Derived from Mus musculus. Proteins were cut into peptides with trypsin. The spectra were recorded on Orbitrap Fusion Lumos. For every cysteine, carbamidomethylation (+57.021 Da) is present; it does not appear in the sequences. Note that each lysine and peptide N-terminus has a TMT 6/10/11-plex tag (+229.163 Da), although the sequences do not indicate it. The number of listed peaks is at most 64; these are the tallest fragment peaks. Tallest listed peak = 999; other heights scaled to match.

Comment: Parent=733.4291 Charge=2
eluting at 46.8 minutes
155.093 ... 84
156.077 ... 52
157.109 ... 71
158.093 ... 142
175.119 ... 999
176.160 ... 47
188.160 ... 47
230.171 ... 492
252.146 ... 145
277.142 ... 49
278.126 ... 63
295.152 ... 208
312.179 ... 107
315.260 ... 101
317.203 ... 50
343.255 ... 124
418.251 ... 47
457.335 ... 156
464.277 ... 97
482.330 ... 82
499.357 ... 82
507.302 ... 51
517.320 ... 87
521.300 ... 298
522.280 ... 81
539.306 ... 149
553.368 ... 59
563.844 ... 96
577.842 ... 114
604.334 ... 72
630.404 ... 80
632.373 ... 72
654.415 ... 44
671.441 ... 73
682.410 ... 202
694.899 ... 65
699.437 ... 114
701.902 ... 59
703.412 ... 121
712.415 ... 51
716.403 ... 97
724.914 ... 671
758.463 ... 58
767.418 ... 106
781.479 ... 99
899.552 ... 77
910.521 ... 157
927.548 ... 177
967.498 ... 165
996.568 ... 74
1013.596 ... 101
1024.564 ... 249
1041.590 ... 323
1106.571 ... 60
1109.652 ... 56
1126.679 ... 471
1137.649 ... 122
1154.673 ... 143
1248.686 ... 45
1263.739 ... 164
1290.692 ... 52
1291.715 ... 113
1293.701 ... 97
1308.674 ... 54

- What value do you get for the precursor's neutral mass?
  The m/z less the proton mass (1.00728), all multiplied by 2, is 1464.844 Da.

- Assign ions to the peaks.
  y1 at 175.119; y2 at 312.179; y4 at 539.306; y6 at 767.418; y8 at 967.498; b1 at 343.255; b2 at 499.357; b4 at 699.437; b6 at 927.548; b6 2+ at 464.277; b7 at 1041.590; b7 2+ at 521.300; b8 at 1154.673; b8 2+ at 577.842; y1-H2O at 157.109; y1-NH3 at 158.093; y2-NH3 at 295.152; y4-NH3 at 522.280; y9-NH3 at 1106.571; b2-NH3 at 482.330; b3-NH3 at 553.368; b4-NH3 at 682.410; b5-NH3 at 781.479; b6-NH3 at 910.521; b7-NH3 at 1024.564; b8-NH3 at 1137.649; a1 at 315.260; a4 at 671.441; a6 at 899.552; a7 at 1013.596; a8 at 1126.679; precursor-NH3 2+ at 724.914; intact tag at 230.171

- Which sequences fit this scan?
  LRAEVENLHR, probability 99%

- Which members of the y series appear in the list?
  y1, y2, y4, y6 and y8.

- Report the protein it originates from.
  Myelin-oligodendrocyte glycoprotein (Mog, Q61885), residues 185 to 194.

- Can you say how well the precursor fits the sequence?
  The m/z should be 733.4255 in theory, so the error is +4.9 ppm.